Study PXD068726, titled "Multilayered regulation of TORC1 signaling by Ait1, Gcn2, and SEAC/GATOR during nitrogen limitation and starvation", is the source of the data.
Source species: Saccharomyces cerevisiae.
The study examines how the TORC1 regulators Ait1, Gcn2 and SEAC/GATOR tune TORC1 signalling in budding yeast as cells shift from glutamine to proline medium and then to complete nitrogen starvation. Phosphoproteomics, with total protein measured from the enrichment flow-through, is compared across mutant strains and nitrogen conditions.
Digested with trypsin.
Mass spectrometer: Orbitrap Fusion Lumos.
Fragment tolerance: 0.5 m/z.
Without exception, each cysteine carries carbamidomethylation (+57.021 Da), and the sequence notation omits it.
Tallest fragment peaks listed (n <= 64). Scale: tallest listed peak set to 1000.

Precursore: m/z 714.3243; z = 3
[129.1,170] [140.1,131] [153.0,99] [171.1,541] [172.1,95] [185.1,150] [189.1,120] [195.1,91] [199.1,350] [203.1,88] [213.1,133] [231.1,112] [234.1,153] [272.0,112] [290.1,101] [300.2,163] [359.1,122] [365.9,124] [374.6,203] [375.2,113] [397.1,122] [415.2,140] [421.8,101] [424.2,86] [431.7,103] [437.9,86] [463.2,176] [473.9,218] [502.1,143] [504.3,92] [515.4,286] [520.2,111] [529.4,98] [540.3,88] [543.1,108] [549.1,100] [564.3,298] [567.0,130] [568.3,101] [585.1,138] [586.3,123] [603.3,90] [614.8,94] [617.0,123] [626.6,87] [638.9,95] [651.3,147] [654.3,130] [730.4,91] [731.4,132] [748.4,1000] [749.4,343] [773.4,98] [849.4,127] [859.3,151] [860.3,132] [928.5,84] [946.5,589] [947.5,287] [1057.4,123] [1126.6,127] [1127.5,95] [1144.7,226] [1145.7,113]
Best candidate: ETSDSTSTSTPTPTPSTNDSK (secure)
Modifications: none
Formula: C84H137N23O42
Calculated monoisotopic mass: 2139.9291 Da
Mass error: +10.2 ppm
Backbone bonds with an ion: 10 of 20
Protein match: Eukaryotic initiation factor 4F subunit p150 (TIF4631, P39935)
Taxon: Saccharomyces cerevisiae
Order not shown by the fragments: E1-T2, S3-S5, T6-T10, P11-T12, N18-D19, S20-K21
Fragment matches: 748.4 y7, 946.5 y9, 749.4 y7 13C, 564.3 y5, 947.5 y9 13C, 1144.7 y11, 473.9 y9²⁺, 463.2 y4, 129.1 y1-H2O, 234.1 y2, 651.3 y6, 415.2 b4-H2O, 213.1 b2-H2O, 731.4 y7-NH3, 1126.6 y11-H2O, 849.4 y8, 1145.7 y11 13C, 231.1 b2, 520.2 b5, 290.1 a3, 1127.5 y11-H2O 13C, 730.4 y7-H2O, 603.3 b6-H2O, 203.1 a2